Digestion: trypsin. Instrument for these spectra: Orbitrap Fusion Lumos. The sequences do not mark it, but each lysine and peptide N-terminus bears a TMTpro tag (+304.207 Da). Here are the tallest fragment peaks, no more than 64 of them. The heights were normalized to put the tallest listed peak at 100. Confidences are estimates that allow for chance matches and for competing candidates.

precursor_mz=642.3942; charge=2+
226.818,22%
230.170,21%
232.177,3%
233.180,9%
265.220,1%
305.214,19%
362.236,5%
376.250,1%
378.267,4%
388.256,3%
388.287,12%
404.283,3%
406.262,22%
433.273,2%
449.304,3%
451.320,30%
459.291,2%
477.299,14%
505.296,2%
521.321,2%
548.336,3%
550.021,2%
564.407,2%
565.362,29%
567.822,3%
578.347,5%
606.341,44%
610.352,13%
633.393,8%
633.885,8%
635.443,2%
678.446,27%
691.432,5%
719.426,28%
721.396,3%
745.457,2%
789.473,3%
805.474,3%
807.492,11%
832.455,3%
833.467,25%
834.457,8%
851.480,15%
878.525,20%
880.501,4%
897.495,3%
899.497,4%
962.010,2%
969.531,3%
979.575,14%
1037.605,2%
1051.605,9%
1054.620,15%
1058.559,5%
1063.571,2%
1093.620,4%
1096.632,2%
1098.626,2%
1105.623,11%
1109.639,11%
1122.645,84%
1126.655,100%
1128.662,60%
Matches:
- TAQ(+0.98)LGGK	0.70
- another sequence or form	0.30
Fragment matches: b(3) (606.34), y(1) (451.32), y(3) (565.36), b(4) (719.43), y(4) (678.45), b(6) (833.47), b(1) (406.26), y(6) (878.53), tag ion (305.21), b(2) (477.30), y(5) (807.49), precursor-H2O(2+) (633.39), precursor-NH3(2+) (633.89), a(3) (578.35), a(4) (691.43), a(1) (378.27), a(6) (805.47), a(2) (449.30), y(3)-NH3 (548.34), b(2)-H2O (459.29)